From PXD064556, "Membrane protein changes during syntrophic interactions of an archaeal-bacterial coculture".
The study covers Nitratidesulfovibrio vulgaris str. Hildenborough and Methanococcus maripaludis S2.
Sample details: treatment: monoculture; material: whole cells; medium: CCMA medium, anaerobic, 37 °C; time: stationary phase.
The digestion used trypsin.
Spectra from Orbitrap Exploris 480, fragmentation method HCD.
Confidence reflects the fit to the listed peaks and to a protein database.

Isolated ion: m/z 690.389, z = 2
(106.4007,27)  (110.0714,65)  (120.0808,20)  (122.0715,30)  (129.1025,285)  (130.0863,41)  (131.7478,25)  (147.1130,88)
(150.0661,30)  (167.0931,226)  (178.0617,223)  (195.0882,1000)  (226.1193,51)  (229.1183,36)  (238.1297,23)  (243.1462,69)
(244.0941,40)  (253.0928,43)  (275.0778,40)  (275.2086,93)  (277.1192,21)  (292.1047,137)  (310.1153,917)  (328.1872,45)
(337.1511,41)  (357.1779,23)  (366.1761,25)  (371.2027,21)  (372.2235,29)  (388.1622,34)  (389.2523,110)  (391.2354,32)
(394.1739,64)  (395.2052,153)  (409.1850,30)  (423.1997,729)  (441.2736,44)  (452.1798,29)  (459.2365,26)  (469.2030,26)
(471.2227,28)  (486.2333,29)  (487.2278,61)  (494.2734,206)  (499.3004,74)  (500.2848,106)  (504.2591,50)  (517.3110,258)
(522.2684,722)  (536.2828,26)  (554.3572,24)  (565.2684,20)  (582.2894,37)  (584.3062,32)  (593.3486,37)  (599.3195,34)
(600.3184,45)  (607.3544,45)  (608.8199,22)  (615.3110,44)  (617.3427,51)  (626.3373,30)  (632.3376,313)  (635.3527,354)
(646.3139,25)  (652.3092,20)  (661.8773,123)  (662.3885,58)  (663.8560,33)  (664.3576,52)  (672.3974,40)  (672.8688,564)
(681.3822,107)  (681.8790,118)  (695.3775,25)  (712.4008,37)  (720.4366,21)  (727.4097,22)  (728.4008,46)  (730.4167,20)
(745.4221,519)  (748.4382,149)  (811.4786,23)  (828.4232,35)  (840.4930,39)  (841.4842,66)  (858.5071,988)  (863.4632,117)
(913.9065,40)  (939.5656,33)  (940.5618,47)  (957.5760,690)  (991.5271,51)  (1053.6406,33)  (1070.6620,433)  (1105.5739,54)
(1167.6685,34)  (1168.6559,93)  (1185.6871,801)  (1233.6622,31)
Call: GHDLVILDQNKK
ID confidence: 50%
Alternatives: GHDLVLLDQNKK (50%)
Ions assigned under the best match: 110.0714 is Imm-H | 129.1025 is y1-H2O | 130.0863 is y1-NH3 | 147.1130 is y1 | 167.0931 is a2 | 195.0882 is b2 | 229.1183 is int DL | 243.1462 is int NK | 244.0941 is int DQ | 253.0928 is int HD | 275.2086 is y2 | 292.1047 is b3-H2O | 310.1153 is b3 | 328.1872 is int DLV | 357.1779 is int LDQ | 366.1761 is int HDL | 371.2027 is int QNK | 372.2235 is y3-NH3 | 389.2523 is y3 | 395.2052 is a4 | 423.1997 is b4 | 441.2736 is int DLVI | 471.2227 is int LDQN | 486.2333 is int DQNK | 494.2734 is a5 | 499.3004 is y4-H2O | 500.2848 is y4-NH3 | 504.2591 is b5-H2O | 517.3110 is y4 | 522.2684 is b5 | 593.3486 is y10++ | 607.3544 is a6 | 608.8199 is b11-NH3++ | 615.3110 is y5-NH3 | 632.3376 is y5 | 635.3527 is b6 | 661.8773 is y11++ | 681.3822 is p-H2O++ | 681.8790 is p-NH3++ | 727.4097 is y6-H2O | 728.4008 is y6-NH3 | 745.4221 is y6 | 748.4382 is b7 | 840.4930 is y7-H2O | 841.4842 is y7-NH3 | 858.5071 is y7 | 863.4632 is b8 | 939.5656 is y8-H2O | 957.5760 is y8 | 991.5271 is b9 | 1053.6406 is y9-NH3 | 1070.6620 is y9 | 1105.5739 is b10 | 1167.6685 is y10-H2O | 1168.6559 is y10-NH3 | 1185.6871 is y10 | 1233.6622 is b11